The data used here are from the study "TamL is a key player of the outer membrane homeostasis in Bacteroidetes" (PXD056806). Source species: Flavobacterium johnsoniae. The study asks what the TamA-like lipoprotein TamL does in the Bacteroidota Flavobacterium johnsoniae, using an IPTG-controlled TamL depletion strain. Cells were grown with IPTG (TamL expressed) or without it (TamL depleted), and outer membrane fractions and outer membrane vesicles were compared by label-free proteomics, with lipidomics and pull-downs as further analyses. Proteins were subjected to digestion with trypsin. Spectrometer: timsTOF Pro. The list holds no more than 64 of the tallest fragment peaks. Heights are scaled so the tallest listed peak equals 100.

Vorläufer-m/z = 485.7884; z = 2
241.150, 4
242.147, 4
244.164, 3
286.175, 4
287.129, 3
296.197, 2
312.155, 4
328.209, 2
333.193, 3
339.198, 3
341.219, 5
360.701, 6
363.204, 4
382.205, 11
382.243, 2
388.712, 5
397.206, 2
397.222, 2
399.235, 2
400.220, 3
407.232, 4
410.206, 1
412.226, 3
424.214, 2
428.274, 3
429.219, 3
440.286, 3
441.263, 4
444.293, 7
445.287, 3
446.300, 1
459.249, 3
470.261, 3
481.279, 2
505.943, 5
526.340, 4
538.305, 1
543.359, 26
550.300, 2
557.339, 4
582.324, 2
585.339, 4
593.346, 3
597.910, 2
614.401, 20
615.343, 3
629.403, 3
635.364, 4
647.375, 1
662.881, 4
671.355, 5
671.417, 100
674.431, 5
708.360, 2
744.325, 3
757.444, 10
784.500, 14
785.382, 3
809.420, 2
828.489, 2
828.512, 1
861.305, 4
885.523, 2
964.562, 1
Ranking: {"GEIGAVVLGR": 0.99}
Mods: none
Molecular formula: C42H75N13O13
Calculated mass: 969.5607 Da
Precursor mass error: +1.6 ppm
Protein match: Urocanate hydratase (hutU, A0A1J7C8S5)
Residues: 523-532
Order taken from the database: G1-E2, V7-R10
Annotation: 242.147 is internal-IGA, 341.219 is internal-IGAV, 410.206 is b5-H2O, 444.293 is y4, 543.359 is y5, 614.401 is y6, 671.417 is y7, 784.500 is y8